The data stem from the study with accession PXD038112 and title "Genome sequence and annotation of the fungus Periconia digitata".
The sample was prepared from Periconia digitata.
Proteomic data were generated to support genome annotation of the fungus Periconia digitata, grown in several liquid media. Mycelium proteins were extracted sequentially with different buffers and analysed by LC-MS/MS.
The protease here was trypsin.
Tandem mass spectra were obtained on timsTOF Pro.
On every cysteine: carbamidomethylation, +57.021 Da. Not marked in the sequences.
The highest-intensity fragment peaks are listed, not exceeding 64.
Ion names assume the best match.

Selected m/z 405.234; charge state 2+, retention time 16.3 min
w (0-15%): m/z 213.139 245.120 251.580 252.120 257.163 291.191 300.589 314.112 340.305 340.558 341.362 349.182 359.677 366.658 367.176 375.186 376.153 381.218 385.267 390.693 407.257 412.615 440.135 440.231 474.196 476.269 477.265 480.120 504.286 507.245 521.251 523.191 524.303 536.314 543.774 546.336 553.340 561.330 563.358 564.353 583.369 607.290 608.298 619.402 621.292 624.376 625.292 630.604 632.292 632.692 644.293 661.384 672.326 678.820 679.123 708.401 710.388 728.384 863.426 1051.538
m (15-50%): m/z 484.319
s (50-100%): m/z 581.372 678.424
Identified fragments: 484.32 [y4] | 581.37 [y5] | 291.19 [y5 2+] | 678.42 [y6] | 257.16 [y2-NH3] | 564.35 [y5-NH3]
Candidates, best first:
- MPPPIVR - 0.80
Measured neutral mass: 808.453 Da